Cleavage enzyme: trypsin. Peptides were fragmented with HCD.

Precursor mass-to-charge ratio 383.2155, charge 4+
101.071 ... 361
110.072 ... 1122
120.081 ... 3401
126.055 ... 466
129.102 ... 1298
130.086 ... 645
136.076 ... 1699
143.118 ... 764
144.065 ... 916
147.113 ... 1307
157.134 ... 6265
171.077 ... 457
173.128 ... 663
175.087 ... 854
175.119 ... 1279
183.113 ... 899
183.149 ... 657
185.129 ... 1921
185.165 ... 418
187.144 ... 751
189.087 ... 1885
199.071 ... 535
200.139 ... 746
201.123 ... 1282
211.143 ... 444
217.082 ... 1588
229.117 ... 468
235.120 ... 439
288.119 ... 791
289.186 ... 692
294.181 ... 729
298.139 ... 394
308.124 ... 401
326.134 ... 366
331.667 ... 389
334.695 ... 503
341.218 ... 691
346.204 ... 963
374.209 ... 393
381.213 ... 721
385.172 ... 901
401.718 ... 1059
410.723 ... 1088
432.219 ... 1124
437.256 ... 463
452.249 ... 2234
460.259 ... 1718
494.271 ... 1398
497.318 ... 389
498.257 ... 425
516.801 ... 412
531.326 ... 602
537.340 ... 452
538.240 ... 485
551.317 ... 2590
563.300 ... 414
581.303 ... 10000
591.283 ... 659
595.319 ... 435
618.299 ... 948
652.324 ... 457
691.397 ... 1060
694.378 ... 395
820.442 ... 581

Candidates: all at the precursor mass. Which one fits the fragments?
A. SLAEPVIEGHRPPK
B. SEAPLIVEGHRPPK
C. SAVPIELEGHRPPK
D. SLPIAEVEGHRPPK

Option B: SEAPLIVEGHRPPK. In terms of matched b and y ions, the counts are 11 for A, 14 for B, 8 for C and 10 for D.

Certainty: 0.99
Peak identities: imm. H at 110.072, y1-H2O at 129.102, y1-NH3 at 130.086, y1 at 147.113, a2 at 189.087, b2-H2O at 199.071, b2 at 217.082, b3 at 288.119, int EAP at 298.139, y3 at 341.218, y6²⁺ at 346.204, b4 at 385.172, y7-H2O²⁺ at 401.718, y7²⁺ at 410.723, y8²⁺ at 460.259, y4 at 497.318, b5 at 498.257, y9²⁺ at 516.801, b11²⁺ at 595.319, y6 at 691.397, y7 at 820.442